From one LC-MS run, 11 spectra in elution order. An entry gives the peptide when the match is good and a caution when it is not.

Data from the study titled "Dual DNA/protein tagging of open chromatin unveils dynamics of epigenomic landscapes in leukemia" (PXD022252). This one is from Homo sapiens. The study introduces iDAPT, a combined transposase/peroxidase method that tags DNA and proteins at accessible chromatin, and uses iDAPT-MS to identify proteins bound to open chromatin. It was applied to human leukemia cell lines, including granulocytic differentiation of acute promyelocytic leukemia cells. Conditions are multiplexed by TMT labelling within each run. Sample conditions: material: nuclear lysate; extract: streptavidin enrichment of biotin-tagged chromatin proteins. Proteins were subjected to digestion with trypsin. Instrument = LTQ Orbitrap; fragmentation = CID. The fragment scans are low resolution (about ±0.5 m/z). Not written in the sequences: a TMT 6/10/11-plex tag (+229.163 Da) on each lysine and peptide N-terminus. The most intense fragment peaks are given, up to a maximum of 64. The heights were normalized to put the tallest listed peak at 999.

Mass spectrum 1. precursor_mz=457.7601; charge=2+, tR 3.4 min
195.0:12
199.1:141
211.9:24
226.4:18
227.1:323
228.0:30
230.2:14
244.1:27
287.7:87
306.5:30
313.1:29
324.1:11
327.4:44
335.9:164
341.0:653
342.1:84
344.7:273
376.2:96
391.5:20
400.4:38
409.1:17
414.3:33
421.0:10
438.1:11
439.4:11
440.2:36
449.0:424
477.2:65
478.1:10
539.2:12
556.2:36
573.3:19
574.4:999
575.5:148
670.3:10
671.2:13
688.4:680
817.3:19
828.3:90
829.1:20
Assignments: -
Proposed peptide: not identified

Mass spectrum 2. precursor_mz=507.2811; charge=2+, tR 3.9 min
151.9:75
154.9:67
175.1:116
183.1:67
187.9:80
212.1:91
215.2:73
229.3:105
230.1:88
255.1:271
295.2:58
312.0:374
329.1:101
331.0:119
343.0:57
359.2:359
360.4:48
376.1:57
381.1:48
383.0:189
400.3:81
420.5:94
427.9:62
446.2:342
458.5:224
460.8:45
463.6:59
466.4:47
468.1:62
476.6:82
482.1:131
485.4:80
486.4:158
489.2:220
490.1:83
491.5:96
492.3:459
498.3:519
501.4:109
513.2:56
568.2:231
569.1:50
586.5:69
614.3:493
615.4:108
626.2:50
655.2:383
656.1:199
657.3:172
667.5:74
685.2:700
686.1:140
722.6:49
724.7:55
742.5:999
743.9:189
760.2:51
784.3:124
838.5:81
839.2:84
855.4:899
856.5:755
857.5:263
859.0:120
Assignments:
* 175.1 = y1+
* 255.1 = y2-NH3+
* 329.1 = y3+
* 359.2 = b1+
* 446.2 = b2+
* 498.3 = prec-H2O++
* 568.2 = y6+
* 569.1 = y6+ 13C
* 614.3 = b4+
* 615.4 = b4+ 13C
* 655.2 = y7+
* 656.1 = y7+ 13C
* 667.5 = b5-H2O+
* 685.2 = b5+
* 686.1 = b5+ 13C
Proposed peptide: ESPAAGPR
Estimated confidence: leaning

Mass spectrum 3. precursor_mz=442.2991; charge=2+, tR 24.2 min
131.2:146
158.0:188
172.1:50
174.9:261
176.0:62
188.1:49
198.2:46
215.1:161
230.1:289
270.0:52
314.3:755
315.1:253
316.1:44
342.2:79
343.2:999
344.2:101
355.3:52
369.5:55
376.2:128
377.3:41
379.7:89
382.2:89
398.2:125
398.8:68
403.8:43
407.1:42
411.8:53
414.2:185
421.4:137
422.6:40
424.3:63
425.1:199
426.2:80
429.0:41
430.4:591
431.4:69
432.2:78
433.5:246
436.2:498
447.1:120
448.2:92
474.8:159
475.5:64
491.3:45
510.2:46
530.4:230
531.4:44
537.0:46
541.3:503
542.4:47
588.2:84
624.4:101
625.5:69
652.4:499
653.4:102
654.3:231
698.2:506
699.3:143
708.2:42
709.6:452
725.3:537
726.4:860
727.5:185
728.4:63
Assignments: -
Proposed peptide: unassigned

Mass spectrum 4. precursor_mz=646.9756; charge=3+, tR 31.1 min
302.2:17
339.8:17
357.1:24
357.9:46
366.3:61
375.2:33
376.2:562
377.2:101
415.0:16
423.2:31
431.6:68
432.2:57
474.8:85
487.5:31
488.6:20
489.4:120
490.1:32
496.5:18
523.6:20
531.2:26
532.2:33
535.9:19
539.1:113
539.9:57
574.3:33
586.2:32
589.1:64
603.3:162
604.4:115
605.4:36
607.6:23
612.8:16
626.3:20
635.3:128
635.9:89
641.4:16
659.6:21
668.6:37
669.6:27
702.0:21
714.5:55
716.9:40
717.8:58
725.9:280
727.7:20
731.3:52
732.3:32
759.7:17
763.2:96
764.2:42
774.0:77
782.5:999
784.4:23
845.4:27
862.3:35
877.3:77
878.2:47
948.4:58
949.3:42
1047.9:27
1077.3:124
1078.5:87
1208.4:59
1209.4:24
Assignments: -
Proposed peptide: unknown

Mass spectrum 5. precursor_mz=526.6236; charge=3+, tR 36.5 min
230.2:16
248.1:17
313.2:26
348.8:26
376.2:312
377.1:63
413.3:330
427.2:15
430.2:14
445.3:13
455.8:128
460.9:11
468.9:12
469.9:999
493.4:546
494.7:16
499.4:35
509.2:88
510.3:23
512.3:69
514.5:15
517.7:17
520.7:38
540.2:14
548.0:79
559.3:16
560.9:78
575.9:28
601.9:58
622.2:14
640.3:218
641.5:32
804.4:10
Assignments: -
Proposed peptide: none found

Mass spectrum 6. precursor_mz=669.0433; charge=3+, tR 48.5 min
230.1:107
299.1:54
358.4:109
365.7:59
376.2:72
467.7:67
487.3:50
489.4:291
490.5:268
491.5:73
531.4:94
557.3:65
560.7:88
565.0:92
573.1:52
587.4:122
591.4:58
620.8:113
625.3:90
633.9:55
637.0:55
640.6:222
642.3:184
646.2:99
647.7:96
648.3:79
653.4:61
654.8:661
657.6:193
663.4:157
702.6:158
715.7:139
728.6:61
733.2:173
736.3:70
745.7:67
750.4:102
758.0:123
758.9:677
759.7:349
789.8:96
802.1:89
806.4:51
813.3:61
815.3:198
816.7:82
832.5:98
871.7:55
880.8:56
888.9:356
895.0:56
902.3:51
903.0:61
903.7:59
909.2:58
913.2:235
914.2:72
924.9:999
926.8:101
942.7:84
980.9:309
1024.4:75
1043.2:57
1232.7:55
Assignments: -
Proposed peptide: unidentified

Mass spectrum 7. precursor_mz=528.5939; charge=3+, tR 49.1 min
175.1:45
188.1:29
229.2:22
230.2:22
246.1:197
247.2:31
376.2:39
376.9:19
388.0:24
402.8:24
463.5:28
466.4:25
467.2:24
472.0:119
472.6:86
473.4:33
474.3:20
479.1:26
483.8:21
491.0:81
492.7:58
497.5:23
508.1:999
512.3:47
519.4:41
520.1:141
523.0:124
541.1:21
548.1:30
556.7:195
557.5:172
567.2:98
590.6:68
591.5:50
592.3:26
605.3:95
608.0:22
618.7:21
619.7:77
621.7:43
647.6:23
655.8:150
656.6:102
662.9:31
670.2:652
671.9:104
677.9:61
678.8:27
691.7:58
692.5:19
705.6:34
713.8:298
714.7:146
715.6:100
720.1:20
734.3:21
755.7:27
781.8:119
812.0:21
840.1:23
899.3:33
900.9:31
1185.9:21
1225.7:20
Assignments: -
Proposed peptide: no reliable match

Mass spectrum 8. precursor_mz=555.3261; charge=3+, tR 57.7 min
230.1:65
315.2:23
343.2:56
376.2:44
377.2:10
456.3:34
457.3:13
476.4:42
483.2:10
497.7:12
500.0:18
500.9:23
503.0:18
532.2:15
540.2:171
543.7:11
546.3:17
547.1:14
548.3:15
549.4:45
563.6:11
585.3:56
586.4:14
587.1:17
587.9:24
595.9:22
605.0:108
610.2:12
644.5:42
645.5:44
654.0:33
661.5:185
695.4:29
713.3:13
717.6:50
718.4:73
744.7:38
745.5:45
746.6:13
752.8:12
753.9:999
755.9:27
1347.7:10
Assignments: -
Proposed peptide: no reliable match

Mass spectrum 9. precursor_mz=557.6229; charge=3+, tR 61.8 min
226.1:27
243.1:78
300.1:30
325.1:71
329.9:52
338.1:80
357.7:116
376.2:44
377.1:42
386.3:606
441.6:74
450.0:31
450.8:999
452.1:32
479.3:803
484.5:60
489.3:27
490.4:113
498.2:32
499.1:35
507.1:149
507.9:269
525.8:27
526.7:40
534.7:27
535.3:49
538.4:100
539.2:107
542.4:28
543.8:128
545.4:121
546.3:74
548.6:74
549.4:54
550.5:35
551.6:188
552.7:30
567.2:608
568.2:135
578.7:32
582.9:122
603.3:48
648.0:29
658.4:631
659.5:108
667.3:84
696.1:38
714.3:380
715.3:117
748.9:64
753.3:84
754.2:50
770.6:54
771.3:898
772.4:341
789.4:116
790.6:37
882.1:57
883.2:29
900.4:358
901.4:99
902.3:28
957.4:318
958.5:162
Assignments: -
Proposed peptide: no peptide assigned

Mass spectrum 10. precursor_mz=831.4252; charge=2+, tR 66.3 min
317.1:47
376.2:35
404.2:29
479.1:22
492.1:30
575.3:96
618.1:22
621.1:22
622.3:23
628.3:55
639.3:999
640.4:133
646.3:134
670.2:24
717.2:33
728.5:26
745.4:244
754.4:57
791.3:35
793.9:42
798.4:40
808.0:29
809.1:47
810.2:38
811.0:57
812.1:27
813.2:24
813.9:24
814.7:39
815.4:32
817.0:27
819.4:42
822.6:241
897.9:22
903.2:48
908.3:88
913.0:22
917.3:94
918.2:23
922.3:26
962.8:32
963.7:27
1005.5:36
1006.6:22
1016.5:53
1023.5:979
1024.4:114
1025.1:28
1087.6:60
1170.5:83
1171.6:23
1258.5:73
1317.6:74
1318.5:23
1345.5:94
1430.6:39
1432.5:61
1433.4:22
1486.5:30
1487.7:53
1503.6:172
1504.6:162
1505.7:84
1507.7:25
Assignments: -
Proposed peptide: no confident match

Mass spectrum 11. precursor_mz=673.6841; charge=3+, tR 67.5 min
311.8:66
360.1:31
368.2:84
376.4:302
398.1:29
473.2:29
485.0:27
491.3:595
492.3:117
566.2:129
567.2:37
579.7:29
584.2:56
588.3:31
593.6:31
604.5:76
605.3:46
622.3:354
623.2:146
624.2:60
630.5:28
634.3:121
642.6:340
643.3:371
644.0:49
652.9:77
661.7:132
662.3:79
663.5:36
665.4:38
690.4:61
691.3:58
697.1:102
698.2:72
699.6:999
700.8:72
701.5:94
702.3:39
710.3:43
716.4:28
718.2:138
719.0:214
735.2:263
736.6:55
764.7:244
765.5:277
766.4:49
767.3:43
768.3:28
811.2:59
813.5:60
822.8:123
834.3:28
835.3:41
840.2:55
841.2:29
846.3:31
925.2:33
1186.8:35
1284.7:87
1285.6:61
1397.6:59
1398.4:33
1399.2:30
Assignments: -
Proposed peptide: not identified